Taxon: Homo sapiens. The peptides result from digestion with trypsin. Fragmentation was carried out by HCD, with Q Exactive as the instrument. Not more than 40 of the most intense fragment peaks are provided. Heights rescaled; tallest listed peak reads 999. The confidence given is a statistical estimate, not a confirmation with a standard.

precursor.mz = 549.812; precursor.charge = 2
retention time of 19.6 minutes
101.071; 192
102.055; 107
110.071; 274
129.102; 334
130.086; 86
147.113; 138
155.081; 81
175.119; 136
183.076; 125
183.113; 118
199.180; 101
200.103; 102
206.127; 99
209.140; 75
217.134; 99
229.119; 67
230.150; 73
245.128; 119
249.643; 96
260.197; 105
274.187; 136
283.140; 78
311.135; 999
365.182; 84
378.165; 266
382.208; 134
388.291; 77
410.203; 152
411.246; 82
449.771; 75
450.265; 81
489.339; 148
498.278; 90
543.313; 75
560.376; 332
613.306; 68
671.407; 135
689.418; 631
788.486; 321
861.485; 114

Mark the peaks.
147.113 = y(1) +K, 260.197 = y(2) +L, 388.291 = y(3) +K, 489.339 = y(4) +T, 560.376 = y(5) +A, 689.418 = y(6) +E, 788.486 = y(7) +V, 183.076 = b(2) +[-17.0265]-QA, 311.135 = b(3) +Q, 410.203 = b(4) +V, 129.102 = y(1)-H2O, 130.086 = y(1)-NH3, 671.407 = y(6)-H2O, 449.771 = y(8)-H2O²⁺, 450.265 = y(8)-NH3²⁺, 155.081 = a(2), 283.140 = a(3), 382.208 = a(4), 200.103 = internal-AQ, 229.119 = internal-VE, 230.150 = internal-TK, 101.071 = imm. Q, 102.055 = imm. E

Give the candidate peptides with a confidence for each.
[-17.0265]-QAQVEATKLK (0.99)